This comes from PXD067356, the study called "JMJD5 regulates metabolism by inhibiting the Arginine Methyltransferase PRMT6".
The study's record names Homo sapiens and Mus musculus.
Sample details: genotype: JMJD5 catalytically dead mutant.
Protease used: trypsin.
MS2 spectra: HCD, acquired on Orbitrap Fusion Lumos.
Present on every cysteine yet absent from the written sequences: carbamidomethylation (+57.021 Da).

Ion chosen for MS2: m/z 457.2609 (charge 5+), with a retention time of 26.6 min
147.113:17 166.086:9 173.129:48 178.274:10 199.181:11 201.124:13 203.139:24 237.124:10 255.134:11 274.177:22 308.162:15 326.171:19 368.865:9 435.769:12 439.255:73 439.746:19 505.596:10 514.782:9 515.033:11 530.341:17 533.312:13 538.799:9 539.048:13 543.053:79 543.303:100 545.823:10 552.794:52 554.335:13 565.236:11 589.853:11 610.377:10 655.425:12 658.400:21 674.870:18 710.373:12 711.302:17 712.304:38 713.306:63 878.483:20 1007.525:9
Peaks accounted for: 147.11 = y1+, 199.18 = a2+, 368.87 = y9+++, 439.75 = y7++, 505.60 = y13+++, 530.34 = y4+, 545.82 = b10-NH3++, 552.79 = y9++, 554.34 = b10++, 589.85 = b11++, 658.40 = y5+, 878.48 = y7+, 1007.53 = y8+
First choice: ILRLSGKPQNAPEGYQNRLK (0.90)
Modifications: none; Elemental formula: C100H168N32O29; Explained intensity: 24%; Bonds covered: 8 of 19; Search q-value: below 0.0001; Neutral mass: 2281.268 Da